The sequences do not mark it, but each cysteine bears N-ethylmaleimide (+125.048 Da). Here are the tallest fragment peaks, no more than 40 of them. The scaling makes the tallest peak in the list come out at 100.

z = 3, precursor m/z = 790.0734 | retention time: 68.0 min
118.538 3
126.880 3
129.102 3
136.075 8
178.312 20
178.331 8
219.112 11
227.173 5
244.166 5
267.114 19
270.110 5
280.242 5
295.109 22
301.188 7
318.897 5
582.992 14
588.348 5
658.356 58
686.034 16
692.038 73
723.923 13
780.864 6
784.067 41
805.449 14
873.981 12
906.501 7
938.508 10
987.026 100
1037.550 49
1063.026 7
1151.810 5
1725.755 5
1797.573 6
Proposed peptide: FM(ox)TPEHYLASLRPPNPSLGPK
Posterior probability: 0.50
Lower-ranked matches: YMTPEHYLASLRPPNPSLGPK - 0.40
More than one peptide fits the precursor and some of the fragments.
Fragment annotation, taking the likeliest candidate: 129.102 y1-H2O | 136.075 imm(Y) | 244.166 y2 | 267.114 a2 | 295.109 b2 | 301.188 y3 | 588.348 y11(2+) | 658.356 y18(3+) | 692.038 y19(3+) | 723.923 y14(2+) | 784.067 parent-H2O(3+) | 805.449 y15(2+) | 873.981 y16(2+) | 906.501 y9 | 938.508 y17(2+) | 987.026 y18(2+) | 1037.550 y19(2+) | 1063.026 b19(2+)

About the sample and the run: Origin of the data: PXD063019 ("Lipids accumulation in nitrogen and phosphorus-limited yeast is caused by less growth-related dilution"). Species in the dataset: Yarrowia lipolytica and Rhodotorula toruloides. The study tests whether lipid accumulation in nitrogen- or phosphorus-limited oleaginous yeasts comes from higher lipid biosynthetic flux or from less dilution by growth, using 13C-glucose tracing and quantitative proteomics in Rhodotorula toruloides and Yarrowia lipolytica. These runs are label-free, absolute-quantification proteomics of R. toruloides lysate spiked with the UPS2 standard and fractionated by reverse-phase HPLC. Sample details: strain: IFO0880; material: cells; method: label-free data-dependent acquisition, Orbitrap Fusion Lumos. The protease used was trypsin. The fragments were produced by HCD.